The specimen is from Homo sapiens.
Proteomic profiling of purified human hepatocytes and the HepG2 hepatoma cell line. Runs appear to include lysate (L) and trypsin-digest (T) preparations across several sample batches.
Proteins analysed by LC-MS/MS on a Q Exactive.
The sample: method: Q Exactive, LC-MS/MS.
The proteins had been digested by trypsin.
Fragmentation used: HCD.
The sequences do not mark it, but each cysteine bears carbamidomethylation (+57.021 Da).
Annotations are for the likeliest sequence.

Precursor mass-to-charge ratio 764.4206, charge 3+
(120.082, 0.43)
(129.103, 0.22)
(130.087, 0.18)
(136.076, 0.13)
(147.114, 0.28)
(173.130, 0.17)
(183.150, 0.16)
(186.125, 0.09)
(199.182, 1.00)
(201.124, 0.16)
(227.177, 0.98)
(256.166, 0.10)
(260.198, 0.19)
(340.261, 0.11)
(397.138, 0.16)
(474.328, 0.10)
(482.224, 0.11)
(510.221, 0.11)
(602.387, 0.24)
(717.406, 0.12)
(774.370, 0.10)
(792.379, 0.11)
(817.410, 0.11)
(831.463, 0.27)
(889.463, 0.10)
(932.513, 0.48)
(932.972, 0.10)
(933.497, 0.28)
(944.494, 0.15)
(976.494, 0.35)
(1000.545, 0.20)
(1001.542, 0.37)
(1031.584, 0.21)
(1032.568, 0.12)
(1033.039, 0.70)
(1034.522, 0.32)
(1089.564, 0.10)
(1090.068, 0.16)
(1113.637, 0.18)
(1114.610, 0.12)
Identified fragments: y1-H2O at 129.103, y1-NH3 at 130.087, y1 at 147.114, internal LS-CO at 173.130, a2 at 199.182, internal LS at 201.124, b2 at 227.177, y2 at 260.198, b3 at 340.261, y4 at 474.328, y6 at 602.387, y8 at 831.463, y17++ at 889.463, y9 at 932.513, y18++ at 932.972, y19-CH4SO++ at 944.494, y19++ at 976.494, b10 at 1000.545, y10 at 1031.584, y20++ at 1033.039, y21++ at 1089.564, y21++ M+1 at 1090.068, b11 at 1113.637, y11-CH4SO at 1114.610
Peptide call: ILLSSGRDASLM(ox)VTNDGATILK, 99%
Modified residues: oxidation on M12; Formula: C97H171N27O34S; Monoisotopic mass: 2290.2202 Da; Intensity explained: 71%; Cleavages seen: 14 of 21; Taxon: Homo sapiens; Measured neutral mass: 2290.240 Da